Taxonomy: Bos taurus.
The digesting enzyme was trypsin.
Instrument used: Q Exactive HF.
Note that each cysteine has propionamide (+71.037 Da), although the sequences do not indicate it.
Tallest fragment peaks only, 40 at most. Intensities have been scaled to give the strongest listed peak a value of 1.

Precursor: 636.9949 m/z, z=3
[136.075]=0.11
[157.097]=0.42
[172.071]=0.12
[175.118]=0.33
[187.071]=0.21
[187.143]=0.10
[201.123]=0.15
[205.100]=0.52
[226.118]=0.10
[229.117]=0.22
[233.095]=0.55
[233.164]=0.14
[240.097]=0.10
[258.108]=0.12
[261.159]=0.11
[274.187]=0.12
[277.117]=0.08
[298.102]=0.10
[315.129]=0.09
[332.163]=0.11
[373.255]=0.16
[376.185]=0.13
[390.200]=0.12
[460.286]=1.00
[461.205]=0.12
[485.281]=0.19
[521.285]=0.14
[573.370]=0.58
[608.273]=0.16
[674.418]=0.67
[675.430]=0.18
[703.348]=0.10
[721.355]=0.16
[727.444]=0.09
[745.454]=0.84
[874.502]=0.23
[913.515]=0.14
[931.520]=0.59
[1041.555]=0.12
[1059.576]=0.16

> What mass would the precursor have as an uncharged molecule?
Neutral mass: 1907.963 Da; formula: (m/z − 1.00728) × 3.

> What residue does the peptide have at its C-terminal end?
The residue is arginine (R).

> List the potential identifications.
TMVEFLEQGEATLSVVR (0.99)

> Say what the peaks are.
y4 (460.29); y7 (745.45); y6 (674.42); y9 (931.52); y5 (573.37); b2 (233.10); a2 (205.10); y1 (175.12); y8 (874.50); internal VE (229.12); internal GE (187.07); y10 (1059.58); b6 (721.36); b5 (608.27); y3 (373.26); internal LS (201.12); y10-18^2+ (521.29); y9-18 (913.52); internal FL-28 (233.16); internal VEF (376.19); b4 (461.21); internal EQ (258.11); internal EFL (390.20); y2 (274.19); b3 (332.16); internal FL (261.16); internal EQ-18 (240.10); b6-18 (703.35); internal EQG (315.13); y7-18 (727.44); internal EF (277.12)

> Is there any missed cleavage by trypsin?
None were missed.